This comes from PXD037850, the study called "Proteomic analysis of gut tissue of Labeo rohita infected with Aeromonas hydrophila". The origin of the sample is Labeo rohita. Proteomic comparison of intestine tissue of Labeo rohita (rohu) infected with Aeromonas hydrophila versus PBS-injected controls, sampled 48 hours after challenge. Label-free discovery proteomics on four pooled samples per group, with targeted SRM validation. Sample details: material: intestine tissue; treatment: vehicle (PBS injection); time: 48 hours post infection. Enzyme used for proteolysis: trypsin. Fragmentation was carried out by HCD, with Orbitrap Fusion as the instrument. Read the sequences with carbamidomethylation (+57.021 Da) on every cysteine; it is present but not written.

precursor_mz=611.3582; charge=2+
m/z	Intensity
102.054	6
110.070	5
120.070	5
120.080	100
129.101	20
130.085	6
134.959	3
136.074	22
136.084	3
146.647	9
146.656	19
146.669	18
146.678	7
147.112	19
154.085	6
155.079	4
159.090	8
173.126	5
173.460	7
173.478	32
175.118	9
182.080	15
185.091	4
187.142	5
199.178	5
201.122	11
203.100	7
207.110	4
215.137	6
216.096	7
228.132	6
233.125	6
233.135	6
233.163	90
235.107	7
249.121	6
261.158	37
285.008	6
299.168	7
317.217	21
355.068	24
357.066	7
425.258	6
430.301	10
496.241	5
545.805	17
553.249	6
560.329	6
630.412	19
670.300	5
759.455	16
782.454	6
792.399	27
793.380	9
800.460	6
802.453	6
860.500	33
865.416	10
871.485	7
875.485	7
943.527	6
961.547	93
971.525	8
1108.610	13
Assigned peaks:
| m/z | ion |
|---|---|
| 147.112 | y1 |
| 317.217 | y3 |
| 430.301 | y4 |
| 630.412 | y6 |
| 759.455 | y7 |
| 860.500 | y8 |
| 961.547 | y9 |
| 1108.610 | y10 |
| 261.158 | b2 |
| 792.399 | b7 |
| 129.101 | y1-H2O |
| 130.085 | y1-NH3 |
| 545.805 | y10-H2O(2+) |
| 233.163 | a2 |
| 173.126 | internal SL-CO |
| 185.091 | internal TT-H2O |
| 201.122 | internal SL |
| 203.100 | internal TT |
| 249.121 | internal FT |
| 102.054 | imm(E) |
| 120.080 | imm(F) |
Proposed sequence: LFTTESLIGLK
Confidence: almost certain, 99%
PTMs: none
Chemical formula: C57H96N12O17
Precursor mass error: +0.2 ppm
Share of listed intensity explained: 61%
Measured neutral mass: 1220.702 Da
Residues the ladder does not order: S6-L7, G9-L10